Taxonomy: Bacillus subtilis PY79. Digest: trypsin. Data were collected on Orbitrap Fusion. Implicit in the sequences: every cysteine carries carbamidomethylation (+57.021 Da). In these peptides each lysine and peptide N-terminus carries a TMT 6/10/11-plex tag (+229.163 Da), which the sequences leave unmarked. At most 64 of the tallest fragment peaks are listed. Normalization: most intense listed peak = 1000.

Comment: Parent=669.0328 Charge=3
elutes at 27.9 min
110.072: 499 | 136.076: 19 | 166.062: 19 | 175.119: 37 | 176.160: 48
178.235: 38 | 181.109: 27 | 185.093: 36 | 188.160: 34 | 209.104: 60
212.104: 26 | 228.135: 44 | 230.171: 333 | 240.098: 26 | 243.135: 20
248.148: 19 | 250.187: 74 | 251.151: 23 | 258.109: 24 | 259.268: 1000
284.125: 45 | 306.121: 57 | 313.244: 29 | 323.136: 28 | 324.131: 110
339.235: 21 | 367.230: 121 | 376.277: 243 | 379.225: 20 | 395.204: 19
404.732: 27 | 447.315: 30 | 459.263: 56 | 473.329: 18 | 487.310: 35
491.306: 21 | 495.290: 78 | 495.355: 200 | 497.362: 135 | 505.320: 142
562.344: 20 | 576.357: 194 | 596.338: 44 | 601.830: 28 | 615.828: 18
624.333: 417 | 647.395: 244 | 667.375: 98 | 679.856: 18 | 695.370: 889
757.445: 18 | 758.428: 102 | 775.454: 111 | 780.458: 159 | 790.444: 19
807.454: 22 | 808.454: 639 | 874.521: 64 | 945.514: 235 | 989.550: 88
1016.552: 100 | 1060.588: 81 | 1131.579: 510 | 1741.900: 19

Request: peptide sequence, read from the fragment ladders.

For the precursor at m/z 669.0328 in charge state 3+, the neutral mass is 2004.077 Da.

Stepping through the y ions from the C-terminus, beginning from water plus a proton (19.018):
y1 376.277: +357.259 = K(+229.16)
y2 505.320: +129.043 = E
y3 576.357: +71.037 = A
y4 647.395: +71.038 = A
y5 775.454: +128.059 = Q
y6 874.521: +99.067 = V
y7 989.550: +115.029 = D
y8 1060.588: +71.038 = A
Subtract the last y ion from the whole peptide (MH+): 944.50 = a gap, not read here

Here is the b series, read from the N-terminus and starting from a proton (1.007):
b1 367.230: +366.223 = H with the terminal +229.16
b2 495.290: +128.060 = Q
b3 624.333: +129.043 = E
b4 695.370: +71.037 = A
b5 808.454: +113.084 = L/I
b6 945.514: +137.060 = H
b7 1016.552: +71.038 = A
b8 1131.579: +115.027 = D

The spectrum is assigned to HQEAIHADVQAAEK, calculated mass 2004.079 Da. The mass differences alone cannot distinguish L from I.

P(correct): 0.99
Peak annotations: 376.277 (y1), 505.320 (y2), 576.357 (y3), 647.395 (y4), 775.454 (y5), 874.521 (y6), 989.550 (y7), 1060.588 (y8), 367.230 (b1), 495.290 (b2), 248.148 (b2 2+), 624.333 (b3), 695.370 (b4), 808.454 (b5), 404.732 (b5 2+), 945.514 (b6), 1016.552 (b7), 1131.579 (b8), 615.828 (b9 2+), 679.856 (b10 2+), 487.310 (y2-H2O), 757.445 (y5-H2O), 758.428 (y5-NH3), 379.225 (y5-H2O 2+), 790.444 (b5-H2O), 339.235 (a1), 596.338 (a3), 667.375 (a4), 780.458 (a5), 181.109 (internal HA-CO), 209.104 (internal HA), 228.135 (internal VQ), 240.098 (internal QE-H2O), 251.151 (internal IH), 258.109 (internal QE), 324.131 (internal HAD), 110.072 (imm(H)), 230.171 (intact tag)